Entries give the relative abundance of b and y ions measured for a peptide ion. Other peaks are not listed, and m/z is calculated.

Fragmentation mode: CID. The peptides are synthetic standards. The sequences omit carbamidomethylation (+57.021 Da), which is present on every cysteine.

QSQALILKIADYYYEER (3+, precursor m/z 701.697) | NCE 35
216.098 1 b2
217.106 1 y3(2+)
298.637 2 y4(2+)
304.162 20 y2
344.156 2 b3
380.169 6 y5(2+)
415.194 3 b4
433.204 19 y3
461.701 7 y6(2+)
498.316 4 b9(2+)
519.214 2 y7(2+)
528.278 4 b5
533.835 4 b10(2+)
554.733 4 y8(2+)
591.348 28 b11(2+)
596.267 65 y4
611.275 24 y9(2+)
641.362 7 b6
675.322 23 y10(2+)
731.864 96 y11(2+)
754.411 14 b13(2+)
754.446 14 b7
759.331 56 y5
788.406 100 y12(2+)
835.943 3 b14(2+)
844.948 51 y13(2+)
880.467 39 y14(2+)
882.541 4 b8
900.464 5 b15(2+)
922.394 80 y6
944.496 50 y15(2+)
964.986 2 b16(2+)
988.012 11 y16(2+)
995.625 2 b9
1037.421 53 y7
1066.662 1 b10
1108.458 43 y8
1181.689 1 b11
1221.542 18 y9
1344.752 1 b12
1349.637 1 y10
1462.721 1 y11
1507.816 1 b13

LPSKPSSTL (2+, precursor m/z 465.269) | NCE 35
132.102 1 y1
211.144 4 b2
233.150 3 y2
262.166 1 b5(2+)
298.176 1 b3
305.682 1 b6(2+)
316.684 1 y6(2+)
320.182 1 y3
349.198 1 b7(2+)
360.200 1 y7(2+)
399.721 26 b8(2+)
407.214 1 y4
408.727 100 y8(2+)
426.271 2 b4
504.266 4 y5
523.324 1 b5
610.356 8 b6
632.361 2 y6
697.388 4 b7
719.393 14 y7
798.436 2 b8
816.446 8 y8

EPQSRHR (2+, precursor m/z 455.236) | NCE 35
175.119 11 y1
227.103 3 b2
278.159 1 y4(2+)
312.178 5 y2
342.188 5 y5(2+)
355.161 3 b3
368.180 3 b6(2+)
390.715 100 y6(2+)
442.193 2 b4
468.279 1 y3
555.311 2 y4
598.294 3 b5
683.370 3 y5
735.353 10 b6
780.422 1 y6

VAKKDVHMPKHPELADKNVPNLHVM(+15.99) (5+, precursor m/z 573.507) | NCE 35
166.053 2 y1
171.113 1 b2
181.448 1 b5(3+)
201.594 1 y3(2+)
214.155 1 b4(2+)
214.471 1 b6(3+)
258.136 1 y4(2+)
265.122 7 y2
299.208 3 b3
303.837 1 b8(3+)
315.157 1 y5(2+)
321.203 1 b6(2+)
336.188 1 b9(3+)
356.527 2 y9(3+)
402.181 4 y3
413.218 3 y7(2+)
424.573 3 b11(3+)
427.303 5 b4
456.924 4 b12(3+)
499.257 1 y13(3+)
503.779 3 b9(2+)
515.265 5 y4
534.287 3 y9(2+)
542.330 55 b5
561.312 18 b15(3+)
577.294 4 y15(3+)
591.800 2 y10(2+)
599.654 11 b16(3+)
619.993 4 y16(3+)
627.319 64 y11(2+)
629.308 11 y5
636.356 14 b11(2+)
641.398 10 b6
642.352 50 b17(3+)
652.344 44 y17(3+)
680.367 25 b18(3+)
683.861 35 y12(2+)
684.882 13 b12(2+)
696.024 28 y18(3+)
713.389 21 b19(3+)
726.360 100 y6
741.710 4 y19(3+)
745.740 2 b20(3+)
748.382 6 y13(2+)
749.403 8 b13(2+)
774.733 2 y20(3+)
778.457 11 b7
796.909 19 y14(2+)
805.945 4 b14(2+)
821.449 18 b22(3+)
825.429 7 y7
841.464 4 b15(2+)
855.774 4 y22(3+)
865.438 8 y15(2+)
867.136 10 b23(3+)
898.977 7 b16(2+)
900.159 6 b24(3+)
909.497 8 b8
929.486 1 y16(2+)
939.472 4 y8
963.025 2 b17(2+)
978.012 2 y17(2+)
1006.550 1 b9
1043.532 1 y18(2+)
1067.567 1 y9
1069.581 1 b19(2+)
1134.645 2 b10
1182.594 1 y10
1231.670 1 b22(2+)
1253.631 1 y11
1271.704 1 b11
1366.715 1 y12
1495.757 1 y13

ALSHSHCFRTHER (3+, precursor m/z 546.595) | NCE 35
175.119 18 y1
185.128 4 b2
304.162 1 y2
397.174 1 b7(2+)
409.219 7 b4
441.220 4 y3
496.251 7 b5
503.238 15 y7(2+)
571.767 30 y8(2+)
599.283 1 b10(2+)
615.283 93 y9(2+)
633.310 3 b6
667.812 24 b11(2+)
683.813 32 y10(2+)
727.329 100 y11(2+)
732.333 79 b12(2+)
783.871 3 y12(2+)
793.341 3 b7
940.409 1 b8
1197.558 1 b10

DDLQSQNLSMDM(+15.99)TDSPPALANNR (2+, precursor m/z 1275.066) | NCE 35
403.205 6 y3
472.204 1 b4
474.242 14 y4
559.236 2 b5
578.291 1 y11(2+)
587.326 13 y5
658.363 2 y6
687.294 2 b6
755.416 6 y7
801.337 3 b7
818.359 1 y15(2+)
852.469 100 y8
914.421 20 b8
931.922 1 y17(2+)
939.501 38 y9
995.951 4 y18(2+)
1001.453 6 b9
1039.468 12 y19(2+)
1054.528 12 y10
1103.497 4 y20(2+)
1132.494 6 b10
1155.575 15 y11
1160.039 8 y21(2+)
1217.552 1 y22(2+)
1247.521 6 b11
1302.611 10 y12
1394.556 4 b12
1417.638 29 y13
1495.604 2 b13
1548.678 16 y14
1610.631 13 b14
1635.710 41 y15
1697.663 27 b15
1748.794 8 y16
1794.716 1 b16
1862.837 8 y17
1891.768 1 b17
1962.806 6 b18
1990.896 1 y18

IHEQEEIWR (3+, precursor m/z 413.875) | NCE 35
175.119 8 y1
181.103 1 y2(2+)
190.600 1 b3(2+)
237.645 18 y3(2+)
251.150 7 b2
254.629 4 b4(2+)
302.166 6 y4(2+)
319.151 29 b5(2+)
361.198 95 y2
366.687 13 y5(2+)
380.193 3 b3
383.672 100 b6(2+)
440.214 33 b7(2+)
474.282 92 y3
495.238 2 y7(2+)
508.251 16 b4
533.254 3 b8(2+)
563.767 1 y8(2+)
603.325 25 y4
637.294 18 b5
732.367 2 y5
766.337 27 b6
879.421 2 b7

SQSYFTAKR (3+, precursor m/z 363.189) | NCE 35
152.111 1 y2(2+)
175.119 1 y1
216.098 17 b2
238.153 1 y4(2+)
303.130 1 b3
303.214 1 y2
311.687 3 y5(2+)
374.251 1 y3
393.219 12 y6(2+)
436.735 100 y7(2+)
457.224 1 b8(2+)
466.193 1 b4
475.299 1 y4
500.764 1 y8(2+)
613.262 1 b5
622.367 1 y5
785.346 1 b7
785.430 1 y6

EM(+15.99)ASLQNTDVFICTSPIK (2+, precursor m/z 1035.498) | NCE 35
348.122 2 b3
357.250 10 y3
435.154 2 b4
444.282 9 y4
545.329 9 y5
548.238 4 b5
590.308 1 y10(2+)
676.297 6 b6
705.360 80 y6
761.882 2 y13(2+)
790.340 4 b7
818.424 46 y14(2+)
818.444 46 y7
861.940 2 y15(2+)
891.388 4 b8
897.459 10 y16(2+)
965.512 100 y8
1006.415 8 b9
1064.581 26 y9
1105.483 9 b10
1179.608 47 y10
1252.551 6 b11
1280.656 45 y11
1365.635 13 b12
1394.698 89 y12
1522.757 59 y13
1525.666 4 b13
1626.714 3 b14
1635.841 17 y14
1713.746 4 b15
1722.873 13 y15
1793.910 10 y16
1810.799 1 b16
1923.883 2 b17

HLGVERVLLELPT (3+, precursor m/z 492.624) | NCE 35
204.124 1 b4(2+)
217.118 100 y2
251.150 23 b2
308.172 1 b3
330.202 20 y3
346.696 2 b6(2+)
396.230 2 b7(2+)
407.240 2 b4
459.245 4 y4
470.795 2 y8(2+)
509.314 22 b9(2+)
535.316 1 y9(2+)
536.283 2 b5
572.329 3 y5
613.361 1 y11(2+)
669.903 1 y12(2+)
678.904 2 b12(2+)
685.413 1 y6
692.384 1 b6
784.482 1 y7
791.452 1 b7
904.536 2 b8
940.583 1 y8
1017.620 1 b9
1146.663 5 b10
1259.747 1 b11

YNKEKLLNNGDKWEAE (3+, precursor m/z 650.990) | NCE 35
219.098 8 y2
268.129 1 b4(2+)
278.114 9 b2
332.177 2 b5(2+)
348.140 2 y3
389.174 5 y6(2+)
406.208 5 b3
417.685 2 y7(2+)
445.261 6 b7(2+)
474.707 2 y8(2+)
502.282 6 b8(2+)
534.219 10 y4
535.251 14 b4
559.304 14 b9(2+)
588.270 9 y10(2+)
644.812 2 y11(2+)
645.328 1 b11(2+)
662.314 8 y5
663.346 7 b5
708.859 7 y12(2+)
709.375 18 b12(2+)
773.381 39 y13(2+)
776.430 14 b6
777.341 11 y6
802.415 13 b13(2+)
834.363 22 y7
837.428 89 y14(2+)
866.936 62 b14(2+)
889.514 10 b7
894.450 18 y15(2+)
902.455 100 b15(2+)
948.406 10 y8
1003.557 4 b8
1062.449 8 y9
1117.600 1 b9
1174.621 1 b10
1175.533 2 y10
1288.617 1 y11
1289.648 2 b11
1416.712 1 y12
1417.743 1 b12
1545.754 1 y13

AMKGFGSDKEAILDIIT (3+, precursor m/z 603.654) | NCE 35
203.085 1 b2
233.150 2 y2
268.138 1 b5(2+)
331.180 1 b3
340.165 1 b7(2+)
346.234 1 y3
388.201 1 b4
397.679 1 b8(2+)
461.261 2 y4
526.247 24 b10(2+)
535.270 1 b5
561.766 2 b11(2+)
565.819 1 y10(2+)
574.345 2 y5
592.291 1 b6
609.335 1 y11(2+)
618.308 6 b12(2+)
674.850 11 b13(2+)
679.323 1 b7
687.429 1 y6
711.380 1 y13(2+)
732.364 15 b14(2+)
758.466 1 y7
788.906 86 b15(2+)
794.350 1 b8
803.938 1 y15(2+)
845.448 100 b16(2+)
869.458 1 y16(2+)
887.508 1 y8
922.445 1 b9
1015.603 1 y9
1051.488 1 b10
1122.525 1 b11
1217.662 1 y11
1235.609 1 b12
1348.693 1 b13
1463.720 1 b14

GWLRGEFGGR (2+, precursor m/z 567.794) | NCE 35
175.119 9 y1
232.140 2 y2
244.108 33 b2
283.140 2 y5(2+)
289.162 11 y3
350.182 3 b6(2+)
357.192 10 b3
389.701 8 y7(2+)
423.716 13 b7(2+)
436.230 100 y4
446.243 20 y8(2+)
452.227 8 b8(2+)
513.293 30 b4
539.283 71 y9(2+)
570.315 2 b5
622.294 70 y6
699.357 85 b6
778.395 7 y7
846.426 17 b7
891.480 4 y8
903.447 12 b8
960.469 41 b9
1077.559 1 y9